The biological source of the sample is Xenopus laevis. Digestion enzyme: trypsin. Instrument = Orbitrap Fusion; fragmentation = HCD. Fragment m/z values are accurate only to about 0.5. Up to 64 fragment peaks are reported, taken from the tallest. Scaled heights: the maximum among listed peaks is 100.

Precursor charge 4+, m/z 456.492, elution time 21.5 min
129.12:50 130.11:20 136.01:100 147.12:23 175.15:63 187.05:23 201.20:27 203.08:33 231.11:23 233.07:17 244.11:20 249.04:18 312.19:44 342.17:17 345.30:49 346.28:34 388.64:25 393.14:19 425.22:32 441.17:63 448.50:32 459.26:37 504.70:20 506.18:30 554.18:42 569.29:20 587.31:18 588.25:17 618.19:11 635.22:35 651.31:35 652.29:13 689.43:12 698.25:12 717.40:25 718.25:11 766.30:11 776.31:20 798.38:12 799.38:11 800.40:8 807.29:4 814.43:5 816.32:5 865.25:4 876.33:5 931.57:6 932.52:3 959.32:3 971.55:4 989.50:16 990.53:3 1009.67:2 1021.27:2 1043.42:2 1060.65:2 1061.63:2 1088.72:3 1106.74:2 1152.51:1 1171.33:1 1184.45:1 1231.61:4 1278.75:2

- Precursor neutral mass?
  Using (m/z − 1.00728) × 4, the mass is 1821.939 Da.

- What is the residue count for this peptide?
  The peptide is 15 residues long.

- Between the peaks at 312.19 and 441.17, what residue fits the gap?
  Between the peaks lies a gap of 128.98, matching glutamate (E), for which the residue mass is 129.04.

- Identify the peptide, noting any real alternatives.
    EVVHKDALDVYIEHR | 0.99

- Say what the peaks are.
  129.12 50 ?
130.11 20 ?
136.01 100 Y immonium
147.12 23 ?
175.15 63 y1
187.05 23 ?
201.20 27 a2
203.08 33 ?
231.11 23 ?
233.07 17 b4^2
244.11 20 ?
249.04 18 ?
312.19 44 y2
342.17 17 ?
345.30 49 ?
346.28 34 ?
388.64 25 ?
393.14 19 ?
425.22 32 ?
441.17 63 y3
448.50 32 ?
459.26 37 ?
504.70 20 b9^2 or b13^3
506.18 30 ?
554.18 42 y4 or b10^2
569.29 20 ?
587.31 18 ?
588.25 17 ?
618.19 11 ?
635.22 35 b11^2
651.31 35 ?
652.29 13 ?
689.43 12 ?
698.25 12 ?
717.40 25 y5
718.25 11 y5 13C
766.30 11 ?
776.31 20 ?
798.38 12 y13^2 or y6-H2O
799.38 11 ?
800.40 8 ?
807.29 4 ?
814.43 5 ?
816.32 5 ?
865.25 4 ?
876.33 5 ?
931.57 6 y7
932.52 3 y7 13C
959.32 3 ?
971.55 4 ?
989.50 16 b9-H2O
990.53 3 ?
1009.67 2 ?
1021.27 2 ?
1043.42 2 ?
1060.65 2 ?
1061.63 2 ?
1088.72 3 b10-H2O
1106.74 2 b10
1152.51 1 ?
1171.33 1 ?
1184.45 1 ?
1231.61 4 ?
1278.75 2 ?

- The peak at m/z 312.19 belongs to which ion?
  The peak at m/z 312.19 is the ion y2, which here means the last 2 residues (HR), charge 1+.

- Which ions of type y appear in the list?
  y1, y2, y3, y5 and y7.

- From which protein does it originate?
  DNA replication licensing factor mcm7-A (mcm7-a, Q91876), residues 91 to 105; the same sequence is also encoded elsewhere (other genes: 1).